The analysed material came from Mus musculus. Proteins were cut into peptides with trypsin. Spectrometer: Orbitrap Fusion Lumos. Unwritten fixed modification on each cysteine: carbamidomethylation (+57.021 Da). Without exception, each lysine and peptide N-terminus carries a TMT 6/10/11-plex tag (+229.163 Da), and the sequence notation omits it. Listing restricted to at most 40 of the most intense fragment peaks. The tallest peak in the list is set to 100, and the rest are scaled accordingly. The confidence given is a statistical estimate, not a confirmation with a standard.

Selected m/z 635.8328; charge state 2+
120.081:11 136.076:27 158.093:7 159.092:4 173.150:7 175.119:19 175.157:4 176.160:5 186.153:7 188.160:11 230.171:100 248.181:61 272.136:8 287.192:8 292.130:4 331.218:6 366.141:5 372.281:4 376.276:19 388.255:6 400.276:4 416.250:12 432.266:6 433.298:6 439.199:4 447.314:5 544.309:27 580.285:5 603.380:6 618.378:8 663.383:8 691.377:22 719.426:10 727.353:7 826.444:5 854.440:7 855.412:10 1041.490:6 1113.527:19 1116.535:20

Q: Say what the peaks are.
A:
| m/z | ion |
|---|---|
| 120.081 | immonium F |
| 136.076 | immonium Y |
| 158.093 | y1-NH3 |
| 159.092 | immonium W |
| 175.119 | y1 |
| 230.171 | whole tag |
| 272.136 | y2-NH3 |
| 388.255 | a1 |
| 416.250 | b1 |
| 439.199 | internal-QFY |
| 544.309 | b2 |
| 580.285 | y4 |
| 663.383 | a3 |
| 691.377 | b3 |
| 727.353 | y5 |
| 826.444 | a4 |
| 854.440 | b4 |
| 855.412 | y6 |

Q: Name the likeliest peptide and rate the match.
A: WQFYQNR, 0.99